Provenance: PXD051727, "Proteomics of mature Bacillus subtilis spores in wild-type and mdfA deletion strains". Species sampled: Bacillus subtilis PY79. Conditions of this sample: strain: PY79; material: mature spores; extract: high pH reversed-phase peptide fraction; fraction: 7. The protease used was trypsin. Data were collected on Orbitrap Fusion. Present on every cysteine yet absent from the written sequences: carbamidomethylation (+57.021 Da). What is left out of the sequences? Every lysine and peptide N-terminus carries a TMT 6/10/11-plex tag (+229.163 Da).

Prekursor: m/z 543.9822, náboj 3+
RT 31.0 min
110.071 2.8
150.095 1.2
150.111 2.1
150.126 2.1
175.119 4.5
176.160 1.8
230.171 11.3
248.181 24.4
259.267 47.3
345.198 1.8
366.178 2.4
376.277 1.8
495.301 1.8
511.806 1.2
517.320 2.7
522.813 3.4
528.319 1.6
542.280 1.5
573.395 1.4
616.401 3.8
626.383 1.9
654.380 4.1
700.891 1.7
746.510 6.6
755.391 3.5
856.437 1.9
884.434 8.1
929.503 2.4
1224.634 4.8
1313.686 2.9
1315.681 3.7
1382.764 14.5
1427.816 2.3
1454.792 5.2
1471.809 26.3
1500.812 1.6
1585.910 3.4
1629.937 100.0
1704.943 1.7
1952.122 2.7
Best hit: AN[Ammonia-loss]GSVGGEITKR
Match confidence: 35%
Measured neutral mass: 1628.925 Da
Identified fragments:
110.071 2.8 = n/a
150.095 1.2 = n/a
150.111 2.1 = n/a
150.126 2.1 = n/a
175.119 4.5 = y1
176.160 1.8 = n/a
230.171 11.3 = tag ion
248.181 24.4 = n/a
259.267 47.3 = n/a
345.198 1.8 = n/a
366.178 2.4 = n/a
376.277 1.8 = n/a
495.301 1.8 = y7²⁺
511.806 1.2 = n/a
517.320 2.7 = n/a
522.813 3.4 = n/a
528.319 1.6 = n/a
542.280 1.5 = b4
573.395 1.4 = n/a
616.401 3.8 = y3-NH3
626.383 1.9 = n/a
654.380 4.1 = n/a
700.891 1.7 = n/a
746.510 6.6 = y4
755.391 3.5 = b7
856.437 1.9 = a8
884.434 8.1 = b8
929.503 2.4 = n/a
1224.634 4.8 = n/a
1313.686 2.9 = n/a
1315.681 3.7 = n/a
1382.764 14.5 = n/a
1427.816 2.3 = n/a
1454.792 5.2 = n/a
1471.809 26.3 = n/a
1500.812 1.6 = n/a
1585.910 3.4 = n/a
1629.937 100.0 = precursor
1704.943 1.7 = n/a
1952.122 2.7 = n/a